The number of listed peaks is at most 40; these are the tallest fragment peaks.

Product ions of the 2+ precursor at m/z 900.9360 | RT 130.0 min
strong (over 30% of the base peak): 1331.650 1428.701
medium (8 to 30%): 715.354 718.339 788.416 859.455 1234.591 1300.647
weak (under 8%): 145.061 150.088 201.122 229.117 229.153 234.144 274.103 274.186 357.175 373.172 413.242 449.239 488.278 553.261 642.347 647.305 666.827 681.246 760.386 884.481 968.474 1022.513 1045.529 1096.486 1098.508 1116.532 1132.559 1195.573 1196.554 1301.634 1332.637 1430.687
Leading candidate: SGEVPPPDYPNSEVVSK
ID confidence: 99%
Formula: C79H121N19O29; Backbone bonds with an ion: 8 of 16; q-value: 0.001; Neutral mass: 1799.857 Da
Fragment ions: {"145.061": "b2", "201.122": "int(EV-CO)", "229.117": "int(EV)", "234.144": "y2", "274.103": "b3", "373.172": "b4", "859.455": "y8", "1022.513": "y9", "1234.591": "y11", "1331.650": "y12", "1428.701": "y13"}

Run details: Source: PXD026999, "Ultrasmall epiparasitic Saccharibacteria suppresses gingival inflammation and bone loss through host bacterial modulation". Source species: Schaalia odontolytica. Cells grown 24 h in BHI; SDS boiling, freeze-thaw and washes to purify cell walls; mutanolysin release of cell wall proteins; FASP trypsin digestion; C18 cleanup; nanoLC-MS/MS on Orbitrap Fusion. Experimental condition: material: cell wall; medium: brain heart infusion (BHI) broth; time: 24 h growth; extract: mutanolysin-released cell wall proteins. Enzyme: trypsin. Instrument for these spectra: Orbitrap Fusion.